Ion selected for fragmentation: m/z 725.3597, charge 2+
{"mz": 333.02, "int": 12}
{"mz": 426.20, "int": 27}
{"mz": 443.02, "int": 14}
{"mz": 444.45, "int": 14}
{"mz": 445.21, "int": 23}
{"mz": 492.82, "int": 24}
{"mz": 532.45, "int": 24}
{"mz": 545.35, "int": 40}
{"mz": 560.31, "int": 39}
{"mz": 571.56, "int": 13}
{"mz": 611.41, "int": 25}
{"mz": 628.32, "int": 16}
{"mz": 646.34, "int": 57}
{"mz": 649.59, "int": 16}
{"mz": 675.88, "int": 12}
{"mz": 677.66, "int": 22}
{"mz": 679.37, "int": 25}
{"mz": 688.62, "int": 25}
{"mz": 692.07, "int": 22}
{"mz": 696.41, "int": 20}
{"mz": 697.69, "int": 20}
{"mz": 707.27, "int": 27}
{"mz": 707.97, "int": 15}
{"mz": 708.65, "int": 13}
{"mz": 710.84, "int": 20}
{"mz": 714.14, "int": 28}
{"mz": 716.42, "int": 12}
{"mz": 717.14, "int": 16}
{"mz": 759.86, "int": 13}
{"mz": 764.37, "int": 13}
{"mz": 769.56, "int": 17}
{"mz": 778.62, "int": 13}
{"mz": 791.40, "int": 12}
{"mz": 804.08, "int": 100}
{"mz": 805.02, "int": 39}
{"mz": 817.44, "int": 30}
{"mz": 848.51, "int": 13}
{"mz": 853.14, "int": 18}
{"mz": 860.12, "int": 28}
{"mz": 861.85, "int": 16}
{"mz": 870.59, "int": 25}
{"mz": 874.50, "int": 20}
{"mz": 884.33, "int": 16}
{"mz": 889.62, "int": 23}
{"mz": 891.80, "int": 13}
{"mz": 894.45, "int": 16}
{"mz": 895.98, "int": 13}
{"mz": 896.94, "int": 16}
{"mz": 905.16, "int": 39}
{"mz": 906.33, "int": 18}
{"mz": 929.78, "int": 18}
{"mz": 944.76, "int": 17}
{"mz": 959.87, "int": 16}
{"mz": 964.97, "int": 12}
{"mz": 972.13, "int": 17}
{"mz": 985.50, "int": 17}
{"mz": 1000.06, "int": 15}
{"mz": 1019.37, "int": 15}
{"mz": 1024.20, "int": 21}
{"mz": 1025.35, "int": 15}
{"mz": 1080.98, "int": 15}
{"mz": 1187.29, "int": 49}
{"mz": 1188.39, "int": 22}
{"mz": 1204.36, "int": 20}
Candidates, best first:
1. GNIFLTSYQYPF (confidence 98%)
Chemical formula: C71H96N14O19; Backbone bonds with an ion: 5 of 11; Protein match: Plexin-B2 (PLXNB2, O15031); Location: 601-612; Taxon: Homo sapiens; Measured neutral mass: 1448.705 Da; Residues whose order the peaks leave open: G1-L5, Y8-Q9, P11-F12
Assignments:
{"mz": 333.02, "int": 12} "unknown"
{"mz": 426.20, "int": 27} "unknown"
{"mz": 443.02, "int": 14} "unknown"
{"mz": 444.45, "int": 14} "unknown"
{"mz": 445.21, "int": 23} "unknown"
{"mz": 492.82, "int": 24} "unknown"
{"mz": 532.45, "int": 24} "unknown"
{"mz": 545.35, "int": 40} "b5"
{"mz": 560.31, "int": 39} "unknown"
{"mz": 571.56, "int": 13} "unknown"
{"mz": 611.41, "int": 25} "unknown"
{"mz": 628.32, "int": 16} "unknown"
{"mz": 646.34, "int": 57} "b6"
{"mz": 649.59, "int": 16} "unknown"
{"mz": 675.88, "int": 12} "unknown"
{"mz": 677.66, "int": 22} "unknown"
{"mz": 679.37, "int": 25} "unknown"
{"mz": 688.62, "int": 25} "unknown"
{"mz": 692.07, "int": 22} "unknown"
{"mz": 696.41, "int": 20} "unknown"
{"mz": 697.69, "int": 20} "unknown"
{"mz": 707.27, "int": 27} "unknown"
{"mz": 707.97, "int": 15} "unknown"
{"mz": 708.65, "int": 13} "unknown"
{"mz": 710.84, "int": 20} "unknown"
{"mz": 714.14, "int": 28} "unknown"
{"mz": 716.42, "int": 12} "precursor-18^2+"
{"mz": 717.14, "int": 16} "y5"
{"mz": 759.86, "int": 13} "unknown"
{"mz": 764.37, "int": 13} "unknown"
{"mz": 769.56, "int": 17} "unknown"
{"mz": 778.62, "int": 13} "unknown"
{"mz": 791.40, "int": 12} "unknown"
{"mz": 804.08, "int": 100} "y6"
{"mz": 805.02, "int": 39} "y6 isotope"
{"mz": 817.44, "int": 30} "unknown"
{"mz": 848.51, "int": 13} "unknown"
{"mz": 853.14, "int": 18} "unknown"
{"mz": 860.12, "int": 28} "unknown"
{"mz": 861.85, "int": 16} "unknown"
{"mz": 870.59, "int": 25} "unknown"
{"mz": 874.50, "int": 20} "unknown"
{"mz": 884.33, "int": 16} "unknown"
{"mz": 889.62, "int": 23} "unknown"
{"mz": 891.80, "int": 13} "unknown"
{"mz": 894.45, "int": 16} "unknown"
{"mz": 895.98, "int": 13} "unknown"
{"mz": 896.94, "int": 16} "unknown"
{"mz": 905.16, "int": 39} "y7"
{"mz": 906.33, "int": 18} "y7 isotope"
{"mz": 929.78, "int": 18} "unknown"
{"mz": 944.76, "int": 17} "unknown"
{"mz": 959.87, "int": 16} "unknown"
{"mz": 964.97, "int": 12} "unknown"
{"mz": 972.13, "int": 17} "unknown"
{"mz": 985.50, "int": 17} "unknown"
{"mz": 1000.06, "int": 15} "unknown"
{"mz": 1019.37, "int": 15} "unknown"
{"mz": 1024.20, "int": 21} "b9"
{"mz": 1025.35, "int": 15} "b9 isotope"
{"mz": 1080.98, "int": 15} "unknown"
{"mz": 1187.29, "int": 49} "b10"
{"mz": 1188.39, "int": 22} "b10 isotope"
{"mz": 1204.36, "int": 20} "unknown"

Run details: The sample analysed here came from Homo sapiens. Experimental condition: strain: RERF-LC-KJ; material: cells; health: lung adenocarcinoma. Digestion protease: trypsin. How were the spectra acquired? On LTQ Orbitrap, using CID. Fragment masses are of low resolution, good to about 0.5 m/z.